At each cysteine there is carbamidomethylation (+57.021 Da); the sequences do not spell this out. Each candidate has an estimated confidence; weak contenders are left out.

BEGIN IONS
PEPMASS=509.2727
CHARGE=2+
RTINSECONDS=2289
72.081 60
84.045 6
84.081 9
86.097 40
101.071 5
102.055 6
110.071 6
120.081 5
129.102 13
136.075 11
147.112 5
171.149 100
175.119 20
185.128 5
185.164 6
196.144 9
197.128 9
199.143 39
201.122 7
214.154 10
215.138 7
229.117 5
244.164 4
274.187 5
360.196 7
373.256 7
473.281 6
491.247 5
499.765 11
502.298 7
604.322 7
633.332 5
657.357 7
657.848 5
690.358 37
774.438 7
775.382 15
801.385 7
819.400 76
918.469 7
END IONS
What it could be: {"VVEGMEVVR": "secure"}
Mods: none
Molecular formula: C43H76N12O14S
Theoretical neutral mass: 1016.5325 Da
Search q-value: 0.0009
Protein: Peptidyl-prolyl cis-trans isomerase (100121594, A0A7M7G6B9)
Position in protein: 184-192
Precursor neutral mass: 1016.531 Da
Order not fixed by the main ion series: none
Ion assignments: 175.12 -> y(1), 274.19 -> y(2), 373.26 -> y(3), 502.30 -> y(4), 633.33 -> y(5), 690.36 -> y(6), 819.40 -> y(7), 918.47 -> y(8), 199.14 -> b(2), 801.39 -> y(7)-H2O, 171.15 -> a(2), 201.12 -> int. VE-CO, 229.12 -> int. VE, 72.08 -> immonium V, 84.05 -> immonium E-H2O, 102.06 -> immonium E

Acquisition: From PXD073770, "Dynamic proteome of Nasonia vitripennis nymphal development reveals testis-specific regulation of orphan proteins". Organism of origin: Nasonia vitripennis. Proteins were digested with trypsin. Acquisition was done on Q Exactive HF.